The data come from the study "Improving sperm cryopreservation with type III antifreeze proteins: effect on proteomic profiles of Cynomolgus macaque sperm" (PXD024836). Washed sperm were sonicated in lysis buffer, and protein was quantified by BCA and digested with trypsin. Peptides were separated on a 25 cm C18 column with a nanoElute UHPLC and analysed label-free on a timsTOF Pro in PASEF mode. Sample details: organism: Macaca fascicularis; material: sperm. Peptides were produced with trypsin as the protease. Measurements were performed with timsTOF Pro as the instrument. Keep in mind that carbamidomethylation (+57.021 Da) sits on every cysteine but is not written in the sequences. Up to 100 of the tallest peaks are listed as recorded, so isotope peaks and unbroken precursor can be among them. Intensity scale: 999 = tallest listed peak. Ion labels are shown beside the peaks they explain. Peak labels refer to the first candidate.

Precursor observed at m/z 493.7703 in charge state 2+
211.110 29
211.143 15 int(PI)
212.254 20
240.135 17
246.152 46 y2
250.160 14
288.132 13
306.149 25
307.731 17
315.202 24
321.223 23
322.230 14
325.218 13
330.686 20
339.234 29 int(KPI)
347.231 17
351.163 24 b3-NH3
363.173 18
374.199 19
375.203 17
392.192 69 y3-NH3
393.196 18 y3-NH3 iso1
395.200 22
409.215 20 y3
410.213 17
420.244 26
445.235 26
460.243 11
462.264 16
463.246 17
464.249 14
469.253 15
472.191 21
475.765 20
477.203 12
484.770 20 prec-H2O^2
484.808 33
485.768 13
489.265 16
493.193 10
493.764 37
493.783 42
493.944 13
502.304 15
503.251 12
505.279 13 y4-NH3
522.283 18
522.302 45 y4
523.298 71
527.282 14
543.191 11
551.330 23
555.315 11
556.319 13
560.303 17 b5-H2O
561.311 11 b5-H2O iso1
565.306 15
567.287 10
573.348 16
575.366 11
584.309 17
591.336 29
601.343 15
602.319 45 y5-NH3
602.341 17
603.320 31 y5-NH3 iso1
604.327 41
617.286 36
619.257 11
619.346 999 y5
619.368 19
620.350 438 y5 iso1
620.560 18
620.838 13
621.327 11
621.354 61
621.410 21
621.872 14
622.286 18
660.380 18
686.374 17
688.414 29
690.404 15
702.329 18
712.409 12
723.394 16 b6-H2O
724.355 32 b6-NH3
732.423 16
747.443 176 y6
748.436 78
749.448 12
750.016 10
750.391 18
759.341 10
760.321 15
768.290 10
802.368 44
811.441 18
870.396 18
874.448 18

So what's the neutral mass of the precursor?
985.526 Da [(m/z − 1.00728) × 2].

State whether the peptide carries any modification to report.
Yes, report cyclisation to pyroglutamate on the N-terminus.

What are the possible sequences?
[-17.0265]-QQKPIYAR, probability 99%

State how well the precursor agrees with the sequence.
-8.6 ppm, based on a calculated m/z of 493.7745.